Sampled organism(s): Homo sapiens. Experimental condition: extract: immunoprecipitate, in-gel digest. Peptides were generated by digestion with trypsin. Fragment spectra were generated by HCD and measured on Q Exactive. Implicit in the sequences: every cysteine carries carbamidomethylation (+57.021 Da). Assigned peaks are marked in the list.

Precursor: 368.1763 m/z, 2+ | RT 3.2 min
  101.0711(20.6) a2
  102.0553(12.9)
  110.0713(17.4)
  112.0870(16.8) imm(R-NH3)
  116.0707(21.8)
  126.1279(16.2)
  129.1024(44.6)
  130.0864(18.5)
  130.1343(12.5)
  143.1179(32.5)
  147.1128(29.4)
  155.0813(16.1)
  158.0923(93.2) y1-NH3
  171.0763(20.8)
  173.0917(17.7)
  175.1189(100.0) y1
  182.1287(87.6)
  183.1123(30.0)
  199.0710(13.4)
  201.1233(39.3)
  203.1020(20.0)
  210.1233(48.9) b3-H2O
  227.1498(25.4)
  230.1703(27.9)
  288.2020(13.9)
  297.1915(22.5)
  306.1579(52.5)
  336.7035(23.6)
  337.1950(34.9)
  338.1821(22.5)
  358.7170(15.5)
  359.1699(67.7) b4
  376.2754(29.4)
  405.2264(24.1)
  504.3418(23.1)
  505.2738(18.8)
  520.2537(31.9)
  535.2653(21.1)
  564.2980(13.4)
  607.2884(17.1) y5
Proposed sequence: AGVMSDR
P(correct): 80%
Observed mass: 734.338 Da